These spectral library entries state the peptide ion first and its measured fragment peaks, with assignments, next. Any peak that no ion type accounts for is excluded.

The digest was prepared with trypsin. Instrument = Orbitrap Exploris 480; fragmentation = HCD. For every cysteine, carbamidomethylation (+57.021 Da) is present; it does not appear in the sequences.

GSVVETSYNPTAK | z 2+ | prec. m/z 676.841
129.102 ... 100 "y1-H2O" / 130.086 ... 21 "y1-NH3" / 136.075 ... 27 "immonium Y" / 147.112 ... 42 "y1" / 200.138 ... 17 "y2-H2O" /
201.124 ... 15 "y2-NH3" / 218.149 ... 44 "y2" / 226.118 ... 56 "b3-H2O" / 244.127 ... 30 "b3" / 416.250 ... 32 "y4" /
530.295 ... 10 "y5" / 693.359 ... 9 "y6" / 780.385 ... 17 "y7" / 881.430 ... 35 "y8" / 992.464 ... 13 "y9-H2O" /
1010.473 ... 41 "y9" / 1109.543 ... 20 "y10"
Match confidence: near certain, 99%